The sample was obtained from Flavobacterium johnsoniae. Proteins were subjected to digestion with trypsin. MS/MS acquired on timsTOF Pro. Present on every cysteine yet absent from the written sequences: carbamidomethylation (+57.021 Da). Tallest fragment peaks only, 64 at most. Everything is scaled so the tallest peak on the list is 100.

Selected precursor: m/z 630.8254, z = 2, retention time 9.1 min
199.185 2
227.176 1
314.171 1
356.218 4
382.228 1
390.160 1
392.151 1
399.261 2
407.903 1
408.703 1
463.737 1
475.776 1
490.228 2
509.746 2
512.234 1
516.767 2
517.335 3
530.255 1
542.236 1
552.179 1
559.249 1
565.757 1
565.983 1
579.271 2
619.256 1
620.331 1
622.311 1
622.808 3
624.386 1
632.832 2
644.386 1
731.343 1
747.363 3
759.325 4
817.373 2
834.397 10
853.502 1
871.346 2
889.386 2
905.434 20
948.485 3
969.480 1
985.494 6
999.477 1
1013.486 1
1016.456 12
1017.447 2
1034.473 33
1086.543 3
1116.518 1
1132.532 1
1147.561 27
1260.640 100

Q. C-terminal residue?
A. Lysine [K].

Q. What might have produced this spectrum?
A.
* ILEASKNNDEK 0.99

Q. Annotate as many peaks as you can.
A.
- y6, 747.363
- y7, 834.397
- y8, 905.434
- y9, 1034.473
- y10, 1147.561
- b2, 227.176
- b3, 356.218
- b9, 985.494
- y7-NH3, 817.373
- y9-H2O, 1016.456
- y9-NH3, 1017.447
- precursor-NH3++, 622.311
- precursor, 1260.640
- int(LEA), 314.171

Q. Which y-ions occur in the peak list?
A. y6, y7, y8, y9 and y10.